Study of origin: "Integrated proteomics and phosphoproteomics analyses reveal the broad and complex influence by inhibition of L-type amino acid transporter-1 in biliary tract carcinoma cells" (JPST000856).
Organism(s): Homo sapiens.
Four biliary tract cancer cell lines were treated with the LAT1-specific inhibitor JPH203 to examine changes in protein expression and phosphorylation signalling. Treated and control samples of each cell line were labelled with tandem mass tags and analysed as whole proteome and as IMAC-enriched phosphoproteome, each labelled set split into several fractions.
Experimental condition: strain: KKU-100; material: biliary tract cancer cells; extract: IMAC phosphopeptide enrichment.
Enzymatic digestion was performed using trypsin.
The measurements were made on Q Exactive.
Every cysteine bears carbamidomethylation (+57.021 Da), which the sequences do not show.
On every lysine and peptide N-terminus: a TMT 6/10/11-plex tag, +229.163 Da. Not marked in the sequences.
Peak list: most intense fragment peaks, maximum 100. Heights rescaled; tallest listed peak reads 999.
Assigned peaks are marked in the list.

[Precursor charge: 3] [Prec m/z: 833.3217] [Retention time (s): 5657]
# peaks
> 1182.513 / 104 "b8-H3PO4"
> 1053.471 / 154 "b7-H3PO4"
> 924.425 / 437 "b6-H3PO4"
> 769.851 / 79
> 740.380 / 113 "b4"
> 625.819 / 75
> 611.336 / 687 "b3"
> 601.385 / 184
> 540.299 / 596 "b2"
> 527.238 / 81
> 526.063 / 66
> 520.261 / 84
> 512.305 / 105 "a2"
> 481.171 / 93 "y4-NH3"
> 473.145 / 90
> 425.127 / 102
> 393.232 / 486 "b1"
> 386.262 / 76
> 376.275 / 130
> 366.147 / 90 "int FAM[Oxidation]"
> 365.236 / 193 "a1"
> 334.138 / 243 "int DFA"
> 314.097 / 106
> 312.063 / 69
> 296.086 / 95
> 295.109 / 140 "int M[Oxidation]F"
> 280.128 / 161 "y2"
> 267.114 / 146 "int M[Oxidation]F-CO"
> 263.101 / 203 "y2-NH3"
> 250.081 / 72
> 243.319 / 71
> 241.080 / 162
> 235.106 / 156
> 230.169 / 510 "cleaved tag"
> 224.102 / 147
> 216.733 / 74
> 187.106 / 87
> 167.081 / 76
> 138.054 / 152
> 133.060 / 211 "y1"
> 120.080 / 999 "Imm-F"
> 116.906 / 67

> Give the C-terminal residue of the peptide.
Residue: asparagine (N).

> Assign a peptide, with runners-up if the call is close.
YFAES[Phospho]DEEEDDVDFAM[Oxidation]FN (confidence 0.99)

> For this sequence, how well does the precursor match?
The expected m/z is 833.3205, making the error +1.5 ppm.

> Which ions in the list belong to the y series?
y1 and y2.